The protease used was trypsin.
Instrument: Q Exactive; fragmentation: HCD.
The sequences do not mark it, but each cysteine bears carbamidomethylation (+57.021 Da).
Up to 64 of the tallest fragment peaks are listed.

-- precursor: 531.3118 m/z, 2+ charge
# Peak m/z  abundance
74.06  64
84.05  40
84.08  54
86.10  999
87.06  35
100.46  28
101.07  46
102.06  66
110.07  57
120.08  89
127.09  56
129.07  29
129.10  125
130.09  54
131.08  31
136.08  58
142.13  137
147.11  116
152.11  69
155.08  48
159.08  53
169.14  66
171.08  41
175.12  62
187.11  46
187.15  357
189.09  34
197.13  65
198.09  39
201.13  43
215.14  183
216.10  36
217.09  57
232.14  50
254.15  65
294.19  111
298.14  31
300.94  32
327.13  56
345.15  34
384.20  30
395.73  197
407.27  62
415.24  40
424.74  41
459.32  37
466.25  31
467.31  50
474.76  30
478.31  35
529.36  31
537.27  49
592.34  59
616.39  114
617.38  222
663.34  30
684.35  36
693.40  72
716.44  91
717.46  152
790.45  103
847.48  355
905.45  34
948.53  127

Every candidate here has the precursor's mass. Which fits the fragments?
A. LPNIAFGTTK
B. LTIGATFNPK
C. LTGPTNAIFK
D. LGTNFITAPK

Answer: C (LTGPTNAIFK). Totals of matched b and y ions: 3 for A, 5 for B, 12 for C and 5 for D.

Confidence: 99%
Peak identities:
147.11: y1
294.19: y2
407.27: y3
478.31: y4
592.34: y5
693.40: y6
790.45: y7
395.73: y7^2
847.48: y8
948.53: y9
474.76: y9^2
215.14: b2
129.10: y1-H2O
130.09: y1-NH3
415.24: y8-H2O^2
466.25: y9-NH3^2
197.13: b2-H2O
254.15: b3-H2O
187.15: a2
127.09: GP-CO internal
131.08: TG-CO internal
155.08: GP internal
159.08: TG internal
198.09: TN-H2O internal
216.10: TN internal
384.20: PTNA internal
74.06: immonium T
84.08: immonium K-NH3
86.10: immonium L/I
87.06: immonium N
120.08: immonium F